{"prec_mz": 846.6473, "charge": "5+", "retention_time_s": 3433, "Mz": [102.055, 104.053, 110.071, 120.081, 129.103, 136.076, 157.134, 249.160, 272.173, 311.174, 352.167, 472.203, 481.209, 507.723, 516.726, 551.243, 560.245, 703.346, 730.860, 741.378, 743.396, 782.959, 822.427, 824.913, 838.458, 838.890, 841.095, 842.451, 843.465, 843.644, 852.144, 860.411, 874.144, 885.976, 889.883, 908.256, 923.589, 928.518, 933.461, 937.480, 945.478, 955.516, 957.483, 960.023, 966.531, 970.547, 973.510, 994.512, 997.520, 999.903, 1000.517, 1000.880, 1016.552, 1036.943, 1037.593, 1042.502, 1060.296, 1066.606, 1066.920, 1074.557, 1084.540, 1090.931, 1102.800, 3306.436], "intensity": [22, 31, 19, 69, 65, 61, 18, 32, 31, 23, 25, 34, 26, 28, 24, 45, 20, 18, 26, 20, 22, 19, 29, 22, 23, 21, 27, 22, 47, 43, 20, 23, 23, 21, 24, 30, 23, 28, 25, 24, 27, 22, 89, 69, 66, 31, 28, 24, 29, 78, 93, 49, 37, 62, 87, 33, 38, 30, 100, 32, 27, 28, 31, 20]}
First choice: YM[Oxidation]HSPVETASLTDVENTIKLLLELVKSLMPGDSFGHKL
Match probability: 60%
Next best: anything else (prob. 40%)
Observed mass: 4228.200 Da
Peak assignments:
mz,ion
102.055,immonium E
104.053,immonium M
110.071,immonium H
120.081,immonium F
136.076,immonium Y
472.203,b8-H2O 2+
481.209,b8 2+
507.723,b9-H2O 2+
516.726,b9 2+
551.243,b10-H2O 2+
560.245,b10 2+
838.890,b15 2+
860.411,y8
957.483,y9
1037.593,y28 3+
1066.606,y29 3+

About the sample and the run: The origin of the sample is Akkermansia muciniphila ATCC BAA-835. Digested with trypsin. Peptides were fragmented with HCD and the spectra were recorded on Orbitrap Exploris 480.